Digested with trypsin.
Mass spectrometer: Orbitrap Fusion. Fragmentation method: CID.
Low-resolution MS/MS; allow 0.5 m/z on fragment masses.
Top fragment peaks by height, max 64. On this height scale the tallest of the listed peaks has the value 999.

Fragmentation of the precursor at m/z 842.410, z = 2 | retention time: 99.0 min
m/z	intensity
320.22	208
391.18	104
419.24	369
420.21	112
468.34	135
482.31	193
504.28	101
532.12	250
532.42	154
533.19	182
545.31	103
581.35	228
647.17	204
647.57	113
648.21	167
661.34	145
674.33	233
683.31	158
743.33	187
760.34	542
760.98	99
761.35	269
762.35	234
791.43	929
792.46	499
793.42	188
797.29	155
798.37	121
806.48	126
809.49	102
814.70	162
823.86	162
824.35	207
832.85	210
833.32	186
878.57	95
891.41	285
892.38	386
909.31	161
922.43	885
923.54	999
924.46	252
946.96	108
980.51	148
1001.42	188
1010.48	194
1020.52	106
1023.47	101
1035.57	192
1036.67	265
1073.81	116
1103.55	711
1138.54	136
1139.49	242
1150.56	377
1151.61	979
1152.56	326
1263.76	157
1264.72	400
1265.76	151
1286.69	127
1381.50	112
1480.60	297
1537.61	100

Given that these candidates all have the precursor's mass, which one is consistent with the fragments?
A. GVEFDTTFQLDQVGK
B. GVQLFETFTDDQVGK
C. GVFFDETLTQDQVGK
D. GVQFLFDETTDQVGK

Option B. b and y ions matched: 5 for A, 14 for B, 7 for C and 7 for D.

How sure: almost certain
Fragment matches: 661.34 -> y6, 762.35 -> y7, 909.31 -> y8, 1010.48 -> y9, 1139.49 -> y10, 1286.69 -> y11, 545.31 -> b5, 674.33 -> b6, 922.43 -> b8, 1023.47 -> b9, 1138.54 -> b10, 1480.60 -> b13, 1537.61 -> b14, 891.41 -> y8-H2O, 892.38 -> y8-NH3, 833.32 -> p-H2O(2+)